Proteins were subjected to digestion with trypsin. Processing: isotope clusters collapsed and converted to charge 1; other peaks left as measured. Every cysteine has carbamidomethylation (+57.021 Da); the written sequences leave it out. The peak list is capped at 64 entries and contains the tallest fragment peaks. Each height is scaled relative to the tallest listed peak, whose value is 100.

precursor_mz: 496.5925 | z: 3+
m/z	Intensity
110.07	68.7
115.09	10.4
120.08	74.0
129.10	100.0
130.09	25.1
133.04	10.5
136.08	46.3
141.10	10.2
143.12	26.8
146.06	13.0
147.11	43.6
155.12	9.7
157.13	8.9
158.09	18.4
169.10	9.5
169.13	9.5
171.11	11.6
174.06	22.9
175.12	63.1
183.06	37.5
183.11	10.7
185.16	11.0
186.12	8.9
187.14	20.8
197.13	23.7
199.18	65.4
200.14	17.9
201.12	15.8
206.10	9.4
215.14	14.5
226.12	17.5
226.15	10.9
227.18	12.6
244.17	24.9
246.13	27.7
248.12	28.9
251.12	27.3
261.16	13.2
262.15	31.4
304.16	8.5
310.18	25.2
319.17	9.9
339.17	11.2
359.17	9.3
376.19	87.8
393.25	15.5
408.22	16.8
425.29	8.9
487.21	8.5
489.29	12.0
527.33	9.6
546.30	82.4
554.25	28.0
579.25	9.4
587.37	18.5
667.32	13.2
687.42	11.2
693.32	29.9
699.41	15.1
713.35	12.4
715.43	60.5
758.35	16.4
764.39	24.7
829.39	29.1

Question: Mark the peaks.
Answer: 175.12 is y(1), 262.15 is y(2), 319.17 is y(3), 376.19 is y(4), 546.30 is y(6), 226.15 is b(2), 758.35 is b(7), 829.39 is b(8), 158.09 is y(1)-NH3, 359.17 is y(4)-NH3, 133.04 is C(cam) immonium

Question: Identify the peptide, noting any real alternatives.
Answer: KPGCLSDALGLGGSR (99%)

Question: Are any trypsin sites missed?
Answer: Count: 0.

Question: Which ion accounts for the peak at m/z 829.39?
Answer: The peak at m/z 829.39 is assigned to b(8), which represents the first 8 residues (KPGCLSDA), charge 1+.

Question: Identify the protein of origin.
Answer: ubiquitinyl hydrolase 1 (LOC118269198, A0A2H1W3T0, Spodoptera frugiperda), residues 148 to 162.